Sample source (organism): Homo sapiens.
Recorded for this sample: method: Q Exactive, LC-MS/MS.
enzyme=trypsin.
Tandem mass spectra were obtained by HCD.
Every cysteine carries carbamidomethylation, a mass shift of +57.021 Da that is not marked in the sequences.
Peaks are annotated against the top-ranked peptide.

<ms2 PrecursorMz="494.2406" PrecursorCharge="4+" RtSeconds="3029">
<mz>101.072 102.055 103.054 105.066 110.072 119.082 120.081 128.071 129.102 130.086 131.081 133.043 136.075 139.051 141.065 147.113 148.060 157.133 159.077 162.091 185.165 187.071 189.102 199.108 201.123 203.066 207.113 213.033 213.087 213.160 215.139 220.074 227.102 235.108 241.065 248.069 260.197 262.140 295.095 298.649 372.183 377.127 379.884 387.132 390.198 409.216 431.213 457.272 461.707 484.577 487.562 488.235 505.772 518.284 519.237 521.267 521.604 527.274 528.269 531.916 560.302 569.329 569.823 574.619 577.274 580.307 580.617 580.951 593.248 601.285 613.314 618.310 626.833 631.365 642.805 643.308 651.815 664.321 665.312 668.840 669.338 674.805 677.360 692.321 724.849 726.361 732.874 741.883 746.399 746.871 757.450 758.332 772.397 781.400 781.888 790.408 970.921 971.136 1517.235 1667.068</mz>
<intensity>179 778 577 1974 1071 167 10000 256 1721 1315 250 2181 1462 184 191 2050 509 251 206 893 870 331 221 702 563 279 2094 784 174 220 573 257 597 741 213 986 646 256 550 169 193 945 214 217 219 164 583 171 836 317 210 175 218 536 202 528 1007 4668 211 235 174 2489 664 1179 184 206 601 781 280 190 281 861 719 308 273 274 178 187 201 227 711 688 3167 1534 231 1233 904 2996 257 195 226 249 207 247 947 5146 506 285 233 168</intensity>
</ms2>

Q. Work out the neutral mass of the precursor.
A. A neutral mass of 1972.933 Da follows from (m/z − 1.00728) × 4.

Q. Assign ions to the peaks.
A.
147.113 y1 +K
260.197 y2 +L
757.450 y6
457.272 y7^2 +R
569.329 y9^2 +SH
379.884 y9^3
626.833 y10^2 +D
677.360 y11^2 +T
741.883 y12^2 +E
790.408 y13^2 +P
527.274 y13^3
580.617 y14^3 +C
235.108 b2 +FS
129.102 y1-18
130.086 y1-17
668.840 y11-17^2
732.874 y12-18^2
781.400 y13-18^2
781.888 y13-17^2
377.127 b3-18
207.113 a2
199.108 PE-28 internal
203.066 DS internal
220.074 SC-28 internal
227.102 PE internal
248.069 SC internal
387.132 CPE internal
528.269 SHRF internal
102.055 immonium E
110.072 immonium H
120.081 immonium F
133.043 immonium C(cam)
580.951 y14^3 M+1

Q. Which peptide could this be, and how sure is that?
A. FSCPETDSHRFGRHLK (prob. 99%)

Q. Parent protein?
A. Carnitine O-palmitoyltransferase 1, liver isoform (CPT1A, P50416), residues 740 to 755.